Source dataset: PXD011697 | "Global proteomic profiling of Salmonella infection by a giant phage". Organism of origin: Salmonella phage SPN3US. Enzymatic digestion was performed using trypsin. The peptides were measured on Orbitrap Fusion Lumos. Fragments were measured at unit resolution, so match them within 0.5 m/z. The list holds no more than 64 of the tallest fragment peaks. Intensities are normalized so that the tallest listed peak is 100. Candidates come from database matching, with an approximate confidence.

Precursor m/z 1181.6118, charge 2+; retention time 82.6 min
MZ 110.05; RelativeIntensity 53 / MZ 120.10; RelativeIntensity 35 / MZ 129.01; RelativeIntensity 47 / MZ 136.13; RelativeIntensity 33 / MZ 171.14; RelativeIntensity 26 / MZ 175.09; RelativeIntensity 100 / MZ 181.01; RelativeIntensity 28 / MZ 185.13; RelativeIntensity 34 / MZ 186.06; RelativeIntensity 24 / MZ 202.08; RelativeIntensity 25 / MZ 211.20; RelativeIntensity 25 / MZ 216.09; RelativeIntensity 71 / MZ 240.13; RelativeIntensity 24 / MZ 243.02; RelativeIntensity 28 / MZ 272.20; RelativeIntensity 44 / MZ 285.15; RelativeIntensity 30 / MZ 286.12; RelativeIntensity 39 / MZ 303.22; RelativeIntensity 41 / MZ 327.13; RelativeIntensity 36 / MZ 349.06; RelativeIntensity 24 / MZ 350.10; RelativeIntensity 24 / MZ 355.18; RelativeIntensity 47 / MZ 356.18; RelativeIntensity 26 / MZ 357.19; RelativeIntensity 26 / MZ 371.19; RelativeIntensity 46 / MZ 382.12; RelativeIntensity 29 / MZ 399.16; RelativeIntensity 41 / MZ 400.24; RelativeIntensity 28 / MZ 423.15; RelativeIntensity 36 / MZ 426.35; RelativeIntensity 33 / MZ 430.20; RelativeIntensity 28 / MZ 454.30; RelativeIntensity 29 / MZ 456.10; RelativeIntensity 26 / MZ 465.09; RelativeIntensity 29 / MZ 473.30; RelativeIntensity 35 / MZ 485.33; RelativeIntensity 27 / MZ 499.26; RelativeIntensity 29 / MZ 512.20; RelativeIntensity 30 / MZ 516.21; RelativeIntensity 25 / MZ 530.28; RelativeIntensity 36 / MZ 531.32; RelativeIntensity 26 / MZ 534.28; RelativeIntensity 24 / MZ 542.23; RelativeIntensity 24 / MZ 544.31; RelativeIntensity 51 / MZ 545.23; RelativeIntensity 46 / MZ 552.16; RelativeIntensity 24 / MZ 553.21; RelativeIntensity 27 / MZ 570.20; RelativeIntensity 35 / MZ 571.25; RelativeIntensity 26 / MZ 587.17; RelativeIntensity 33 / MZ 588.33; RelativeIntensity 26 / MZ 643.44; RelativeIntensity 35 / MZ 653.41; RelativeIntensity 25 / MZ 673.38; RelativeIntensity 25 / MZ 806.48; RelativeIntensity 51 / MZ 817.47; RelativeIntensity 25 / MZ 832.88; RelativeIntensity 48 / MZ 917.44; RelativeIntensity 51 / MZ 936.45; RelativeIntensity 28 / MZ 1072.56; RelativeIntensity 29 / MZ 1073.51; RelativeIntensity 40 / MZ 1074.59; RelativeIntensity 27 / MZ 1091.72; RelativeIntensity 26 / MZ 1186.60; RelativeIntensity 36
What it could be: {"SQSNLGITFNDLHEYVAGLKR": "near certain, 99%"}
PTMs: none
Molecular formula: C104H164N30O33
Monoisotopic mass: 2361.2077 Da
Error: +0.6 ppm
Measured neutral mass: 2361.209 Da
Peak identities:
y1 175.09
y2 303.22
y4 473.30
y5 544.31
y6 643.44
y7 806.48
y9 1072.56
b2 216.09
b5 530.28
b6 587.17
b3-NH3 286.12
b4-H2O 399.16
b5-H2O 512.20
b6-NH3 570.20
b3-H2O or y2-H2O 285.15
imm. H 110.05
imm. F 120.10
imm. Y 136.13